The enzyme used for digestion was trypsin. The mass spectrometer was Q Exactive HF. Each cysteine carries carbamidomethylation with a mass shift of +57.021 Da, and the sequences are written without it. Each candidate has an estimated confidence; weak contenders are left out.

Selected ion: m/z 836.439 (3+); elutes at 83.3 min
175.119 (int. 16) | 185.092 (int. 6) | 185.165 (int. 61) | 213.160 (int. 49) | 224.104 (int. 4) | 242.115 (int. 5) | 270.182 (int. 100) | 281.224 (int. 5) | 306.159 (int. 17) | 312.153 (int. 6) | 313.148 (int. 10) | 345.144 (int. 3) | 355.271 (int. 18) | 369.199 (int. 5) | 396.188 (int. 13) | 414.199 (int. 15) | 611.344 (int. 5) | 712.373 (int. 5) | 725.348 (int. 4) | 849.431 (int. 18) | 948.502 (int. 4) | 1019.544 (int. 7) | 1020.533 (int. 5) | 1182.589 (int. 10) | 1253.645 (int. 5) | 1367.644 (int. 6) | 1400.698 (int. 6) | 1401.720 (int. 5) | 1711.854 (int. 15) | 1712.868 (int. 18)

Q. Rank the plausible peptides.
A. VIGLPSGATPVDFAYAVHTEIGHR, near certain, 99%

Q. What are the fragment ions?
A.
- y1, 175.119
- internal PS, 185.092
- a2, 185.165
- b2, 213.160
- internal PSG-H2O, 224.104
- internal PSG, 242.115
- b3, 270.182
- internal PVD, 312.153
- internal PSGA, 313.148
- y3, 369.199
- internal PSGAT, 414.199
- y6, 712.373
- y7, 849.431
- y8, 948.502
- y9, 1019.544
- y10, 1182.589
- y11, 1253.645
- y12, 1400.698
- y15, 1711.854
- y15 iso1, 1712.868

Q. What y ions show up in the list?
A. y1, y3, y6, y7, y8, y9, y10, y11, y12 and y15.

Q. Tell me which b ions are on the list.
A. b2 and b3.

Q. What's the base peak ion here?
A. Ion: b3. m/z: 270.182. Corresponds to the first 3 residues (VIG), charge 1+.

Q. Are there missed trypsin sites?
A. Zero.